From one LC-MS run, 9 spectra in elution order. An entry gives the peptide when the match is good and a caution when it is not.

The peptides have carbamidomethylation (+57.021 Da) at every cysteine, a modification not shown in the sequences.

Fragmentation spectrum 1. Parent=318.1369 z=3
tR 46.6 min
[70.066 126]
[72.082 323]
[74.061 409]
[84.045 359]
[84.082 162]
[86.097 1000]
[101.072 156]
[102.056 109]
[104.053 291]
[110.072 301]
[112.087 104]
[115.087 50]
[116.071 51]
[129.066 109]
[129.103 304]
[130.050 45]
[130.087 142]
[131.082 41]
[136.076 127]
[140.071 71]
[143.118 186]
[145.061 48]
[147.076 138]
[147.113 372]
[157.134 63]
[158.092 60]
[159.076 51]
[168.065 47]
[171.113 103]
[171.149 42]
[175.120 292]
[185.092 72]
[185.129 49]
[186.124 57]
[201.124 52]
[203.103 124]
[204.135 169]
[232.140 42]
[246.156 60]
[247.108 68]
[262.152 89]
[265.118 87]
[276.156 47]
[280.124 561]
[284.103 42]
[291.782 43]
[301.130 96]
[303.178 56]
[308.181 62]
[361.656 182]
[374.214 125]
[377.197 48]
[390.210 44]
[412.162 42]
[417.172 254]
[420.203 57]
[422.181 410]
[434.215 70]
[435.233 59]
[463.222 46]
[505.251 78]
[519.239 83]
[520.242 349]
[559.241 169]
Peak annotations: [(175.120, "y1+"), (262.152, "y2+"), (422.181, "y3+"), (559.241, "y4+"), (280.124, "y4++"), (361.656, "y5++"), (158.092, "y1-NH3+"), (417.172, "y6-H2O++"), (74.061, "a1+"), (203.103, "a2+"), (84.045, "immonium E-H2O"), (102.056, "immonium E"), (110.072, "immonium H"), (112.087, "immonium R-NH3"), (136.076, "immonium Y")]
Ranked matches:
1) TEYHCSR, probability 0.99

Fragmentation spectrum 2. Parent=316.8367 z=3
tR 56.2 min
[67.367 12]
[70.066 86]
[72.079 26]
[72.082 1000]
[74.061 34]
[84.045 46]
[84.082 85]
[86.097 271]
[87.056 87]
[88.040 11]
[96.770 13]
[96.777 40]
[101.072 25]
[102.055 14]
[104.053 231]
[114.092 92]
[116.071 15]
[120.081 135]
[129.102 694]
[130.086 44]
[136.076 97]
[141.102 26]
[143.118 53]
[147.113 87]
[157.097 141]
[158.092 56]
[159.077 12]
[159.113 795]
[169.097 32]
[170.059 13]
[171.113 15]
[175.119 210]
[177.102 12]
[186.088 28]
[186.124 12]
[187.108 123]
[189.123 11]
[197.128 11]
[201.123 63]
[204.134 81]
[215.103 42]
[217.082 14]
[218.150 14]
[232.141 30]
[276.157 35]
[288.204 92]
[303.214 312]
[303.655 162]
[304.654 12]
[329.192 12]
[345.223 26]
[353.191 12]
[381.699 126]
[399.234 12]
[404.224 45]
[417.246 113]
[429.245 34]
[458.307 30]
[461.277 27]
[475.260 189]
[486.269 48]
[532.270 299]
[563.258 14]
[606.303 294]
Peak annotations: [(175.119, "y1+"), (303.214, "y2+"), (475.260, "y4+"), (606.303, "y5+"), (303.655, "y5++"), (353.191, "y6++"), (381.699, "y7++"), (187.108, "b2+"), (158.092, "y1-NH3+"), (169.097, "b2-H2O+"), (159.113, "a2+"), (129.102, "internal VG-CO"), (157.097, "internal VG"), (72.082, "immonium V"), (84.082, "immonium K-NH3"), (88.040, "immonium D"), (104.053, "immonium M")]
Ranked matches:
1) SVGVMGDKR, probability 0.99

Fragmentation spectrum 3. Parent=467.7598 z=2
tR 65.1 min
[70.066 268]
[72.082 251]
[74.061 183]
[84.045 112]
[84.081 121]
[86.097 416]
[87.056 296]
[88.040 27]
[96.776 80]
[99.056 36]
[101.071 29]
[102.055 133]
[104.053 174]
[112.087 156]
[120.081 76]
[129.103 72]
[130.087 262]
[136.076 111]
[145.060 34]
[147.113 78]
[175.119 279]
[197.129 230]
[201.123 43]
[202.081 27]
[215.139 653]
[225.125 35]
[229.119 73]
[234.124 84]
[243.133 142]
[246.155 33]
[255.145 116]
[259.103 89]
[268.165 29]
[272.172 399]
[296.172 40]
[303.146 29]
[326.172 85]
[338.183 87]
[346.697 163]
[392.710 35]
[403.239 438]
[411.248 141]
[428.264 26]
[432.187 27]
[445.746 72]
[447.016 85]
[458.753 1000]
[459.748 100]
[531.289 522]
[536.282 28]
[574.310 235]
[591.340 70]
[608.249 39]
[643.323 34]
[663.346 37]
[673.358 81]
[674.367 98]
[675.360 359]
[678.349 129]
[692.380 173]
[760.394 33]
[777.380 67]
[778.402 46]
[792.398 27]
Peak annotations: [(175.119, "y1+"), (272.172, "y2+"), (591.340, "y4+"), (296.172, "y4++"), (692.380, "y5+"), (346.697, "y5++"), (403.239, "y6++"), (243.133, "b2+"), (663.346, "b5+"), (760.394, "b6+"), (255.145, "y2-NH3+"), (411.248, "y3-NH3+"), (574.310, "y4-NH3+"), (674.367, "y5-H2O+"), (675.360, "y5-NH3+"), (338.183, "y5-NH3++"), (225.125, "b2-H2O+"), (326.172, "b3-H2O+"), (102.055, "a1+"), (215.139, "a2+"), (458.753, "prec-H2O++"), (70.066, "immonium P"), (74.061, "immonium T"), (84.045, "immonium E-H2O"), (86.097, "immonium L/I"), (112.087, "immonium R-NH3"), (136.076, "immonium Y")]
Ranked matches:
1) ELTYRPR, probability 0.90

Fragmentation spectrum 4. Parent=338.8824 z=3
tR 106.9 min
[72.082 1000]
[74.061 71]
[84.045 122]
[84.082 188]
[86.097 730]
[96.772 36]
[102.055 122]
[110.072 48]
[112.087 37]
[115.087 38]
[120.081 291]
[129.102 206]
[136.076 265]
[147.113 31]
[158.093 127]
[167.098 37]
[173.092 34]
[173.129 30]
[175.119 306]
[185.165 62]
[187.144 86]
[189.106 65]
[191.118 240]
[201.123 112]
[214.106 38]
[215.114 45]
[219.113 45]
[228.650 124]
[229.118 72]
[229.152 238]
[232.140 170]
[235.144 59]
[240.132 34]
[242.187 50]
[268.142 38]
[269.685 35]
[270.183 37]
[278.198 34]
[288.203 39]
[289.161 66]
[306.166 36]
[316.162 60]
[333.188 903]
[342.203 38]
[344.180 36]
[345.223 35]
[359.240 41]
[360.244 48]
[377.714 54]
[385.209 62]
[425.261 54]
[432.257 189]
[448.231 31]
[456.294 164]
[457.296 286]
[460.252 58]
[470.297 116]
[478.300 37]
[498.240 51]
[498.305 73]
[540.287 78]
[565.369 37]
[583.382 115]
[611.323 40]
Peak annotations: [(147.113, "y1+"), (74.061, "y1++"), (432.257, "y3+"), (470.297, "b4+"), (583.382, "b5+"), (129.102, "y1-H2O+"), (565.369, "b5-H2O+"), (185.165, "a2+"), (72.082, "immonium V"), (84.045, "immonium E-H2O"), (84.082, "immonium K-NH3"), (86.097, "immonium L/I"), (102.055, "immonium E"), (112.087, "immonium R-NH3")]
Ranked matches:
1) LVKELREK, probability 0.60
2) anything else, probability 0.40

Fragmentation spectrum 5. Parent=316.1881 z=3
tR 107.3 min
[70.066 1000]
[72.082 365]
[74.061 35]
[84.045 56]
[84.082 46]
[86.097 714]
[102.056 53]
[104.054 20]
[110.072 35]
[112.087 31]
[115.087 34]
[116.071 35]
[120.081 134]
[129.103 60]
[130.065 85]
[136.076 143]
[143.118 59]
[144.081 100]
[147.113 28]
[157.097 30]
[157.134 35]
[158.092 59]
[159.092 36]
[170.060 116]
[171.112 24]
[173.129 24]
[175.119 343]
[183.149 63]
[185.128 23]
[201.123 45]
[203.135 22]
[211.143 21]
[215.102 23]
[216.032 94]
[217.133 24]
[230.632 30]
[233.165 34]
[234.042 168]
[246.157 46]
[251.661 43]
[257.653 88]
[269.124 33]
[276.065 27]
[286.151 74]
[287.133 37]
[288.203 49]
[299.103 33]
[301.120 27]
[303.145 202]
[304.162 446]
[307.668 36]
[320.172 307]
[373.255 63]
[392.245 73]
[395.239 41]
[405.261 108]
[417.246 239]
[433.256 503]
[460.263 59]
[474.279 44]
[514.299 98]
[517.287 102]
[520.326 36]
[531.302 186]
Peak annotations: [(175.119, "y1+"), (304.162, "y2+"), (417.246, "y3+"), (514.299, "y4+"), (257.653, "y4++"), (392.245, "y6++"), (320.172, "b2+"), (433.256, "b3+"), (217.133, "b3++"), (158.092, "y1-NH3+"), (286.151, "y2-H2O+"), (287.133, "y2-NH3+"), (303.145, "b2-NH3+"), (405.261, "a3+"), (183.149, "internal LP-CO"), (211.143, "internal LP"), (70.066, "immonium P"), (84.045, "immonium E-H2O"), (86.097, "immonium L/I"), (102.056, "immonium E"), (112.087, "immonium R-NH3"), (136.076, "immonium Y")]
Ranked matches:
1) YRLPIER, probability 0.99

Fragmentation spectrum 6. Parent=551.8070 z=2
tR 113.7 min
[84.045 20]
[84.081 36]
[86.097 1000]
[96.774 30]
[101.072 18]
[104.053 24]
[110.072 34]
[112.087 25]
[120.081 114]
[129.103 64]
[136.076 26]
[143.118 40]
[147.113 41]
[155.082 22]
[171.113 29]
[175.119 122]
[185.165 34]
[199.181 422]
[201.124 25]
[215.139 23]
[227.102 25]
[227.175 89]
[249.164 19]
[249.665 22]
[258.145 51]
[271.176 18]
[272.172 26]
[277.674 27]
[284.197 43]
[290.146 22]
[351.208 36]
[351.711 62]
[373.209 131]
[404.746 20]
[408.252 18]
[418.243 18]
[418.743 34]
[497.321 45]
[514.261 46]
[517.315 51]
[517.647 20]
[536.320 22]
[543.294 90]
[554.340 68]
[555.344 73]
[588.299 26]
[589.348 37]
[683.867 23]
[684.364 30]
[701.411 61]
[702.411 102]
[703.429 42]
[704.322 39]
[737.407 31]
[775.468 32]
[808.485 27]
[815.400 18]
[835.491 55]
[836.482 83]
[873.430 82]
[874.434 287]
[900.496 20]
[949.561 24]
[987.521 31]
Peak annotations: [(175.119, "y1+"), (589.348, "y5+"), (514.261, "b4+"), (684.364, "b6+"), (815.400, "b7+"), (271.176, "y2-NH3+"), (543.294, "prec-NH3++"), (84.045, "immonium E-H2O"), (86.097, "immonium L/I"), (104.053, "immonium M"), (112.087, "immonium R-NH3")]
Ranked matches:
1) RIEDVAMLR, probability 0.95

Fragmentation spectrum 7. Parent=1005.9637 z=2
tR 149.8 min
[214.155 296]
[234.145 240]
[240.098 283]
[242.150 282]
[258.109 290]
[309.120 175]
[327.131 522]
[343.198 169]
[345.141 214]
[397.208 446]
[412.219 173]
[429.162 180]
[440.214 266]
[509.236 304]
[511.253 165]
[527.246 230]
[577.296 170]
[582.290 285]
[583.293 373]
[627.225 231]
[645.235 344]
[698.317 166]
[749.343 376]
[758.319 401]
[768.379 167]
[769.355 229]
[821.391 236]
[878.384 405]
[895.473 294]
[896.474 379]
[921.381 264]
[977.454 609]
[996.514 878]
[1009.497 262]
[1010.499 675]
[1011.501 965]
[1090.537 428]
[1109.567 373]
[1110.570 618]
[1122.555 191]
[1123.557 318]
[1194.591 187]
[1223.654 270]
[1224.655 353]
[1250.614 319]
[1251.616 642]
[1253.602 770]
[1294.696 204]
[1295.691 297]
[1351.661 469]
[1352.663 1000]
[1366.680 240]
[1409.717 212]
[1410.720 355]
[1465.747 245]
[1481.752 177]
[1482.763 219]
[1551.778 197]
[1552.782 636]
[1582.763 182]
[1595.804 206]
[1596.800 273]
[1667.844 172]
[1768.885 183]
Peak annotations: [(577.296, "y7+"), (749.343, "y9+"), (878.384, "y10+"), (977.454, "y11+"), (1090.537, "y12+"), (1253.602, "y13+"), (1366.680, "y14+"), (1582.763, "y16+"), (429.162, "b4+"), (645.235, "b6+"), (758.319, "b7+"), (921.381, "b8+"), (627.225, "b6-H2O+")]
Ranked matches:
1) DPSESEIYIVEGDSAGGSAK, probability 0.90

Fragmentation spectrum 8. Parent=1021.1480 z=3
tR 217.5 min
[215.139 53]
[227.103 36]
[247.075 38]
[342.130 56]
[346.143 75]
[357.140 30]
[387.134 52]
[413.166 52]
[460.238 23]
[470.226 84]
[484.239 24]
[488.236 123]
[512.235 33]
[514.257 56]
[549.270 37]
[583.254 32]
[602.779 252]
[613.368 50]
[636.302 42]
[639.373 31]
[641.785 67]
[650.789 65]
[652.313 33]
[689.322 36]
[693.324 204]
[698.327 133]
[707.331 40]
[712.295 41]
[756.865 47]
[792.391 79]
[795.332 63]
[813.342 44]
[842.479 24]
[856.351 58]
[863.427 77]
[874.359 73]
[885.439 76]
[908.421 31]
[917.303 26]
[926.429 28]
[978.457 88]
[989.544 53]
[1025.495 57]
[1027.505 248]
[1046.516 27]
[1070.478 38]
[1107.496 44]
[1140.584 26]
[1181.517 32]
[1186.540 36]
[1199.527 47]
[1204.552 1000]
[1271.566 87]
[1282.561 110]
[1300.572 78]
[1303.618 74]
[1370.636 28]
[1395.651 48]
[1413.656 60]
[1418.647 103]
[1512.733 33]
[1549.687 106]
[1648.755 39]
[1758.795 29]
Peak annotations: [(549.270, "y4+"), (1204.552, "y11+"), (602.779, "y11++"), (1303.618, "y12+"), (652.313, "y12++"), (1418.647, "y13+"), (1549.687, "y14+"), (1648.755, "y15+"), (215.139, "b2+"), (488.236, "b5+"), (874.359, "b8+"), (1070.478, "b10+"), (1199.527, "b11+"), (1300.572, "b12+"), (1413.656, "b13+"), (1512.733, "b14+"), (1758.795, "b16+"), (1186.540, "y11-H2O+"), (470.226, "b5-H2O+"), (856.351, "b8-H2O+"), (1181.517, "b11-H2O+"), (1282.561, "b12-H2O+"), (1395.651, "b13-H2O+"), (460.238, "a5+"), (227.103, "internal EP"), (247.075, "internal MD"), (346.143, "internal VMD"), (387.134, "internal PCE"), (583.254, "internal PCEPV"), (639.373, "internal PVETLV"), (712.295, "internal PCEPVE")]
Ranked matches:
1) TIDGTPCEPVETLVMDVP[+15.9949]EEAVGGCIEK, probability 0.90

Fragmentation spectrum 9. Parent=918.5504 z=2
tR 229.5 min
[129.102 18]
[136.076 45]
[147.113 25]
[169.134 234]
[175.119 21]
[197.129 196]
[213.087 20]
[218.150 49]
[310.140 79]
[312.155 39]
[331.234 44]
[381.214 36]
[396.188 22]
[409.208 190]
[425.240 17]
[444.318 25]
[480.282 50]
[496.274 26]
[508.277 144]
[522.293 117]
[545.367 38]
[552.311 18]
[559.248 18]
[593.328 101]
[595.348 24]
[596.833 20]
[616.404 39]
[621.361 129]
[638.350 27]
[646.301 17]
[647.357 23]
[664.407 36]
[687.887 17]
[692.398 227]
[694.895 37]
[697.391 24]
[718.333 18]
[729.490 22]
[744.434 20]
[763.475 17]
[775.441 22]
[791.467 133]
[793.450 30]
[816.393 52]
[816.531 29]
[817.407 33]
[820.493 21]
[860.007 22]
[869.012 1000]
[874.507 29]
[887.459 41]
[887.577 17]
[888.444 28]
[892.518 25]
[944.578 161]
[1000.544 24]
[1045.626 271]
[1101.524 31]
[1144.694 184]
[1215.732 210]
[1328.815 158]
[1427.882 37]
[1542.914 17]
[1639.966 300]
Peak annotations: [(147.113, "y1+"), (218.150, "y2+"), (331.234, "y3+"), (444.318, "y4+"), (545.367, "y5+"), (616.404, "y6+"), (729.490, "y7+"), (944.578, "y10+"), (1045.626, "y11+"), (1144.694, "y12+"), (1215.732, "y13+"), (1328.815, "y14+"), (1427.882, "y15+"), (1542.914, "y16+"), (1639.966, "y17+"), (820.493, "y17++"), (869.012, "y18++"), (197.129, "b2+"), (409.208, "b4+"), (508.277, "b5+"), (621.361, "b6+"), (692.398, "b7+"), (791.467, "b8+"), (892.518, "b9+"), (129.102, "y1-H2O+"), (860.007, "y18-H2O++"), (874.507, "b9-H2O+"), (169.134, "a2+"), (381.214, "a4+"), (480.282, "a5+"), (664.407, "a7+"), (763.475, "a8+"), (213.087, "internal PD"), (310.140, "internal PPD"), (312.155, "internal PDV"), (425.240, "internal PDVL"), (496.274, "internal PDVLA"), (522.293, "internal PPDVL"), (593.328, "internal PPDVLA"), (595.348, "internal PDVLAV")]
Ranked matches:
1) VPPDVLAVTGASLATLLAK, probability 0.99

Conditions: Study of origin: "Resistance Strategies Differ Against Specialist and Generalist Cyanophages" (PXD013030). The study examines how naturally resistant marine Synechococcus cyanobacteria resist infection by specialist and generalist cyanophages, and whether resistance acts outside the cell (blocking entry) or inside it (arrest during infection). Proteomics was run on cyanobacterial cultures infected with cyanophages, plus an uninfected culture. Conditions of this sample: organism: Synechococcus; treatment: cyanophage infection. The sample was digested using trypsin. Fragmentation by HCD; spectra measured on Q Exactive.